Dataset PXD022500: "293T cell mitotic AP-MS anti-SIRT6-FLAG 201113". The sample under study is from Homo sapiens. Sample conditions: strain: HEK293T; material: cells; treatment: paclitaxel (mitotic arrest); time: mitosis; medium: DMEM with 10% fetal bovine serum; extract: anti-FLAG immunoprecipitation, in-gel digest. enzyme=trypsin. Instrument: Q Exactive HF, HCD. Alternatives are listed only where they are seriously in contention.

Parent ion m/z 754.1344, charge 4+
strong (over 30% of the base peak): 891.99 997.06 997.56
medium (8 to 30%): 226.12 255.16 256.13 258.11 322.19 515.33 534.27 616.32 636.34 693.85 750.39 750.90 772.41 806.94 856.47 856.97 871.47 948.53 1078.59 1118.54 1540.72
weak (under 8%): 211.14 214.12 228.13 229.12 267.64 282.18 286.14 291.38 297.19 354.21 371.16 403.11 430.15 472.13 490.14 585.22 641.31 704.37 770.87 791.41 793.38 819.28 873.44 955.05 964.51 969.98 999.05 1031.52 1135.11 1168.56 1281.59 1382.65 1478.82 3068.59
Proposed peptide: [Acetyl]-AAADGDDSLYPIAVLIDELRNEDVQLR
How sure: 99%
Mods: acetylation on the N-terminus | Formula: C130H209N35O47 | Monoisotopic mass: 3012.5040 Da | Intensity explained: 65% | Backbone bonds with an ion: 14 of 26 | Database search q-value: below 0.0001 | Organism: Homo sapiens | Measured neutral mass: 3012.508 Da
Peaks accounted for:
| m/z | ion |
|---|---|
| 515.33 | y4 |
| 873.44 | y7 +NED |
| 636.34 | y10^2 +ELR |
| 693.85 | y11^2 +D |
| 750.39 | y12^2 +I |
| 806.94 | y13^2 +L |
| 856.47 | y14^2 +V |
| 891.99 | y15^2 +A |
| 948.53 | y16^2 +I |
| 997.06 | y17^2 +P |
| 1078.59 | y18^2 +Y |
| 1135.11 | y19^2 +L |
| 256.13 | b3 +[Acetyl]-AAA |
| 371.16 | b4 +D |
| 228.13 | a3 |
| 211.14 | internal PI |
| 229.12 | internal ID |
| 258.11 | internal AAD |
| 282.18 | internal PIA |
| 403.11 | internal DGDD |
| 750.90 | y12^2 13C |
| 856.97 | y14^2 13C |
| 997.56 | y17^2 13C |